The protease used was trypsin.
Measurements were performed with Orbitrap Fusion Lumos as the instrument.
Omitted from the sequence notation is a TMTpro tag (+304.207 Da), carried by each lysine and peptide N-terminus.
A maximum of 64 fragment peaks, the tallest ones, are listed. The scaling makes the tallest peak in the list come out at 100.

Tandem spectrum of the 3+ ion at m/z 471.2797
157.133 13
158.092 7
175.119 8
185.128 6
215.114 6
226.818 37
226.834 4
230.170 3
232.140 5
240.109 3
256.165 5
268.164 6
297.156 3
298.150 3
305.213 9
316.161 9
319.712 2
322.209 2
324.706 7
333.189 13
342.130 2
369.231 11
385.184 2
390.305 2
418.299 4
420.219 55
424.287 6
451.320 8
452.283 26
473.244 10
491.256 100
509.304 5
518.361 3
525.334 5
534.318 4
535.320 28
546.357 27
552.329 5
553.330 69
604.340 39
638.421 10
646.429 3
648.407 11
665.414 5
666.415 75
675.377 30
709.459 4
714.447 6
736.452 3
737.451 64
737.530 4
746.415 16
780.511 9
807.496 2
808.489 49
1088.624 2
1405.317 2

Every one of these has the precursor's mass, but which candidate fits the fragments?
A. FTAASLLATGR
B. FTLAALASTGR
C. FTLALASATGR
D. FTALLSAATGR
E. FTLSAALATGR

Which one? B, FTLAALASTGR.

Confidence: 99%
Matched peaks:
| m/z | ion |
|---|---|
| 175.119 | y1 |
| 232.140 | y2 |
| 333.189 | y3 |
| 420.219 | y4 |
| 491.256 | y5 |
| 604.340 | y6 |
| 675.377 | y7 |
| 746.415 | y8 |
| 452.283 | b1 |
| 553.330 | b2 |
| 666.415 | b3 |
| 737.451 | b4 |
| 808.489 | b5 |
| 158.092 | y1-NH3 |
| 215.114 | y2-NH3 |
| 316.161 | y3-NH3 |
| 473.244 | y5-H2O |
| 535.320 | b2-H2O |
| 648.407 | b3-H2O |
| 424.287 | a1 |
| 525.334 | a2 |
| 638.421 | a3 |
| 709.459 | a4 |
| 157.133 | internal LA-CO |
| 185.128 | internal LA |
| 256.165 | internal LAA |
| 305.213 | tag ion |